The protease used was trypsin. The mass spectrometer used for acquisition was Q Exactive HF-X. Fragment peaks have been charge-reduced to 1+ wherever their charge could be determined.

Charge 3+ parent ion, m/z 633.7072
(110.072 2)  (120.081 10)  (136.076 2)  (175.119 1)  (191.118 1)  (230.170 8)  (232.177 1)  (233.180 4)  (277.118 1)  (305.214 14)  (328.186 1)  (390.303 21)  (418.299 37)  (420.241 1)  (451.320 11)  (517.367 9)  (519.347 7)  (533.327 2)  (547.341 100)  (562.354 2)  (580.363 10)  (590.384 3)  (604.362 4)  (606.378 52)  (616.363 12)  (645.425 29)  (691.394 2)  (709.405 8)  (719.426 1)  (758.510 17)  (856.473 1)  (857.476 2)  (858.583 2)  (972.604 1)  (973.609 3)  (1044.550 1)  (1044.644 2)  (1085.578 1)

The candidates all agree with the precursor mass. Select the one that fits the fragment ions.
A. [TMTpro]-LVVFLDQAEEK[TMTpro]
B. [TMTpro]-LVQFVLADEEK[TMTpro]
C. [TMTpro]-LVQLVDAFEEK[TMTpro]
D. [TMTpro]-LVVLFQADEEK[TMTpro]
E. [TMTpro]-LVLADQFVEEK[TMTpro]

Choice C ([TMTpro]-LVQLVDAFEEK[TMTpro]). b and y ions matched in the spectrum: 5 for A, 6 for B, 9 for C, 5 for D and 5 for E.

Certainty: secure
Assignments: immonium F 120.081, internal FE 277.118, tag ion 305.214, internal LVD 328.186, a1+ 390.303, b1+ 418.299, y1+ 451.320, b2+ 517.367, y2-H2O+ 562.354, y2+ 580.363, b3+ 645.425, y3-H2O+ 691.394, y3+ 709.405, b4+ 758.510, y4+ 856.473, b6+ 972.604